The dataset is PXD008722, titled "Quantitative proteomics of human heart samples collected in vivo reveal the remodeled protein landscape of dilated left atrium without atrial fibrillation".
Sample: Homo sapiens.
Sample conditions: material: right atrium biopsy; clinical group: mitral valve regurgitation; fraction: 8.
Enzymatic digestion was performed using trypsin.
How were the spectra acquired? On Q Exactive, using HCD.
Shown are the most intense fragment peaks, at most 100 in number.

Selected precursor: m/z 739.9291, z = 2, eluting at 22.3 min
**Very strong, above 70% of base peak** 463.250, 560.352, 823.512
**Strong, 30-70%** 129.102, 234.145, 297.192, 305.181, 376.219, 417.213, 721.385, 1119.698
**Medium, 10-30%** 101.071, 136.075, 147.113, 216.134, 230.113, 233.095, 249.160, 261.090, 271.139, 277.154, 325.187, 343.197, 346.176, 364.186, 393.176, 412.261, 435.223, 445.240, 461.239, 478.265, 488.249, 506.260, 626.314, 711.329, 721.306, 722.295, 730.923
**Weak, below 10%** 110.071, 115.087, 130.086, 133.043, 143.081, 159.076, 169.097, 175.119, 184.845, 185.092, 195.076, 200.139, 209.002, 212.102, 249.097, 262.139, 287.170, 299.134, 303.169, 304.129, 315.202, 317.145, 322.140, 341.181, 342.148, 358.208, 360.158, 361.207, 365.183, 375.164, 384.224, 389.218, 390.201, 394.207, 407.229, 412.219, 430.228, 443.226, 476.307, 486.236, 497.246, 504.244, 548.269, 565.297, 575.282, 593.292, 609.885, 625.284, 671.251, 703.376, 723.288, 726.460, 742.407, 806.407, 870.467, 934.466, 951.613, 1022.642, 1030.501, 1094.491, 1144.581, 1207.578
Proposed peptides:
#1 EMVPAKPPKGLVGR - 0.99
Calculated monoisotopic mass: 1477.8439 Da
Precursor error: -0.2 ppm
Bond coverage: 7 of 13
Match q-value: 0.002
Source protein: 2-hydroxyacyl-CoA lyase 2 (ILVBL, A1L0T0)
Location: 222-235
Taxon: Homo sapiens
Observed mass: 1477.844 Da
Order taken from the database: E1-M2, P8-G13
Assigned peaks:
* 175.12 = y1 +R
* 726.46 = y7
* 823.51 = y8 +P
* 412.26 = y8^2
* 951.61 = y9 +K
* 476.31 = y9^2
* 1022.64 = y10 +A
* 1119.70 = y11 +P
* 560.35 = y11^2
* 609.89 = y12^2 +V
* 261.09 = b2 +EM
* 360.16 = b3 +V
* 342.15 = b3-H2O
* 417.21 = b8-NH3^2
* 233.10 = a2
* 730.92 = precursor-H2O^2
* 297.19 = int PAK
Further peaks fit a co-eluting peptide: AAQLC[Carbamidomethyl]GAGM[Oxidation]AAVVDK, charge 2, m/z 739.36; its peaks: b2 143.08, y1 147.11, y2 262.14, b3 271.14, y3 361.21, b4 384.22, y8 806.41, y10 934.47, y11 1094.49, y12 1207.58